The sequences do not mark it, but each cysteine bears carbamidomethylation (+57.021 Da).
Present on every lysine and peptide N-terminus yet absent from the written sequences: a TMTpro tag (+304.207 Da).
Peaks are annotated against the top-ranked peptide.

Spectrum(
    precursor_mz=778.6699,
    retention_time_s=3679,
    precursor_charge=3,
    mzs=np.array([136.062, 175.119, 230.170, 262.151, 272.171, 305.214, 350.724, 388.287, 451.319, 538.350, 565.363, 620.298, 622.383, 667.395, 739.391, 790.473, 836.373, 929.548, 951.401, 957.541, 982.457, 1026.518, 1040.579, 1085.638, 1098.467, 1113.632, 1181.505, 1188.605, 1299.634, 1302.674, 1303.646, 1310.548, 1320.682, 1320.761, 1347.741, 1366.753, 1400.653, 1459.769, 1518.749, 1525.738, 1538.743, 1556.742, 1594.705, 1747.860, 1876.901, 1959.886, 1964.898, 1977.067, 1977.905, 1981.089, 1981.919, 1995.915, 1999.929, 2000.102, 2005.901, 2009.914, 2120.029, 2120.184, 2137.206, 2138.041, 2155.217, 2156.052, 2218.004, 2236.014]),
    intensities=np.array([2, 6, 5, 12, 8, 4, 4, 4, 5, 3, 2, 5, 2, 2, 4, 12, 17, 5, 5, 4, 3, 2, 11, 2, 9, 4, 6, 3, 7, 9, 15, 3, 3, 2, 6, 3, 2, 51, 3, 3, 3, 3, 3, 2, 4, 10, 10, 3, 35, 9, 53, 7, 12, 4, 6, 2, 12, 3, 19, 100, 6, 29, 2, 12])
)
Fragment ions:
175.119	y1 +R
262.151	y2 +S
620.298	y5 +TQE
836.373	y7 +SE
951.401	y8 +D
1098.467	y9 +F
1181.505	y10-H3PO4
1310.548	y11-H3PO4
1594.705	y13-H3PO4
350.724	b4-H3PO4^2
957.541	b6-H3PO4
1400.653	b9-H3PO4
305.214	intact tag
Candidate: GLS[Phospho]RQET[Phospho]FDSETQESR, probability 90%
Mods: phosphorylation on S3 and phosphorylation on T7 | Molecular formula: C83[13C]7H147N25[15N]2O41P2 | Monoisotopic mass: 2332.9899 Da | From protein: Voltage-dependent L-type calcium channel subunit beta-2 (Cacnb2, Q8VGC3) | Precursor neutral mass: 2332.988 Da

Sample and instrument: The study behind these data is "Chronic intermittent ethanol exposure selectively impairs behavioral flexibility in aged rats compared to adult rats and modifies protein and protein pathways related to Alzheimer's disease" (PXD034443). Sample origin: Rattus norvegicus. Experimental condition: material: hippocampus; time: aged (70 weeks old at start); extract: phosphopeptide enrichment; tmt mix: ethanol gavage and water gavage rats; fraction: 11. Peptides were produced with trypsin as the protease. Acquisition instrument: Q Exactive HF.